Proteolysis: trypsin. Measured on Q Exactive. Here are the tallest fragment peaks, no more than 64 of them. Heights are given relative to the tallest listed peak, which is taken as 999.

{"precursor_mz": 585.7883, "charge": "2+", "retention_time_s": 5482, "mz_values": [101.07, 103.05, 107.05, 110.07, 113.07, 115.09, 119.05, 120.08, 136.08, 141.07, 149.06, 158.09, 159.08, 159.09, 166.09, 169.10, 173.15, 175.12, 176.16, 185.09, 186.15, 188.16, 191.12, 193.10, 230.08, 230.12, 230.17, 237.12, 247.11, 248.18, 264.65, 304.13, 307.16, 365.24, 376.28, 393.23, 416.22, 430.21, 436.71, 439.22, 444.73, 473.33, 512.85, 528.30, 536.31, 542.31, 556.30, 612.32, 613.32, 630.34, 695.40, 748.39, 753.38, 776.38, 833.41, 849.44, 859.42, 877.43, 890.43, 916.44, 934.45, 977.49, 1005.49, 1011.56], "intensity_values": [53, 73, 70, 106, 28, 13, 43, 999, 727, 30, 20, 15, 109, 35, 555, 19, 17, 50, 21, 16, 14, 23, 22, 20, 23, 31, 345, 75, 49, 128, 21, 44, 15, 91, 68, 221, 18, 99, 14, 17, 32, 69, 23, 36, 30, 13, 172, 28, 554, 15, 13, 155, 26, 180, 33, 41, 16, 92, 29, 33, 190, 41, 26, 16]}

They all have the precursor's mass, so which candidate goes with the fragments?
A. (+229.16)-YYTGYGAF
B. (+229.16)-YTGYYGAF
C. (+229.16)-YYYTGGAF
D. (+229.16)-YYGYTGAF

Answer: D ((+229.16)-YYGYTGAF).

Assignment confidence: secure
Annotation: [(166.09, "y1+"), (237.12, "y2+"), (393.23, "b1+"), (556.30, "b2+"), (613.32, "b3+"), (776.38, "b4+"), (877.43, "b5+"), (934.45, "b6+"), (1005.49, "b7+"), (859.42, "b5-H2O+"), (916.44, "b6-H2O+"), (365.24, "a1+"), (528.30, "a2+"), (748.39, "a4+"), (849.44, "a5+"), (977.49, "a7+"), (141.07, "TG-H2O internal"), (159.08, "TG internal"), (230.12, "TGA internal"), (120.08, "imm F"), (136.08, "imm Y"), (230.17, "intact tag")]